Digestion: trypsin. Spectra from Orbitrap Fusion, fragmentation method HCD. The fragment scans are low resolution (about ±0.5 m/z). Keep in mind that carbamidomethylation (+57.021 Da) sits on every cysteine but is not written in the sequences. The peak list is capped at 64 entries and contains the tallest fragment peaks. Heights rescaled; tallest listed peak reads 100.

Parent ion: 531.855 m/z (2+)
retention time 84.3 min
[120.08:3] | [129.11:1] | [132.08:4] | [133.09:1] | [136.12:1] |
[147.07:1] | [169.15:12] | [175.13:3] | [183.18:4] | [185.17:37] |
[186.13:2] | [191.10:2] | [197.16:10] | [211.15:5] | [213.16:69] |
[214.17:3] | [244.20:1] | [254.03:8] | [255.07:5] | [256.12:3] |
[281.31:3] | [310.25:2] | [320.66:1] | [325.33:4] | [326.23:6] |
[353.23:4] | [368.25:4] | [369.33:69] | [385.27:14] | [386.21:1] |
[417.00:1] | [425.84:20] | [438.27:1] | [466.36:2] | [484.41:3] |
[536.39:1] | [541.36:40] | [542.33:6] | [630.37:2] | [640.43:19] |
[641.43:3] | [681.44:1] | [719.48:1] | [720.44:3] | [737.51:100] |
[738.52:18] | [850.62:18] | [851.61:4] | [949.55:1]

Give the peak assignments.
[(175.13, "y1 +R"), (385.27, "y3 +PI"), (484.41, "y4 +V"), (541.36, "y5 +G"), (640.43, "y6 +V"), (737.51, "y7 +P"), (369.33, "y7 2+"), (850.62, "y8 +L"), (425.84, "y8 2+"), (213.16, "b2 +IV"), (326.23, "b3 +L"), (368.25, "y3-NH3"), (466.36, "y4-H2O"), (720.44, "y7-NH3"), (185.17, "a2"), (386.21, "y3 M+1"), (542.33, "y5 M+1"), (641.43, "y6 M+1"), (738.52, "y7 M+1"), (851.61, "y8 M+1")]

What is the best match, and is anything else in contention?
IVLPVGVPIR
Match confidence: 0.99